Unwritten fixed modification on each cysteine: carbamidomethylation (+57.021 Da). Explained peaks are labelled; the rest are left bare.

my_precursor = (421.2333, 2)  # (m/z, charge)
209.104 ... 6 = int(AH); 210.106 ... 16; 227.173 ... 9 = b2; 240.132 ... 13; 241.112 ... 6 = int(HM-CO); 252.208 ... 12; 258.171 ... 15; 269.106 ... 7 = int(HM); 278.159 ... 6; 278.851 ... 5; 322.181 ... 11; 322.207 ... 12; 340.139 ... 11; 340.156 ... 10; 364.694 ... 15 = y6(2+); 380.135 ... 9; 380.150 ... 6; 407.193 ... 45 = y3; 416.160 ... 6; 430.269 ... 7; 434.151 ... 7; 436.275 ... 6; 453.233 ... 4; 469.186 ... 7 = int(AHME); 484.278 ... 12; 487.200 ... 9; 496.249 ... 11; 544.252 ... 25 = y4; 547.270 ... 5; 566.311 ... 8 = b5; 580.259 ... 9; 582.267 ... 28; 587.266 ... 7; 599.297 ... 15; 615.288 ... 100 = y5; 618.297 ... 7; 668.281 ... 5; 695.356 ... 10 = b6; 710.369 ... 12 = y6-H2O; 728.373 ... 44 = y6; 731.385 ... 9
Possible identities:
* LLAHMEK, 99%
Modified residues: none
Chemical formula: C37H64N10O10S
Explained intensity: 52%
Cleavages seen: 6 of 6
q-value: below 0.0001
From protein: Cyclohexanone monooxygenase (CCNA_01410, A0A0H3C9A6)
Residues: 418-424
Precursor neutral mass: 840.452 Da

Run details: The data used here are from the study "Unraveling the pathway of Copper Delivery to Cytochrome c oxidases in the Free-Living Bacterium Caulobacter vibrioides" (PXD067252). The specimen is from Caulobacter vibrioides NA1000. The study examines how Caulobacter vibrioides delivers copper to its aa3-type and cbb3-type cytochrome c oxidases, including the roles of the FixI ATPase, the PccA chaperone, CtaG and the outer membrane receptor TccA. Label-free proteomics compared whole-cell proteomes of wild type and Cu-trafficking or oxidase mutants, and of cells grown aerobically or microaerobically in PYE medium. Protein cleavage by trypsin. For these measurements the instrument was timsTOF Pro.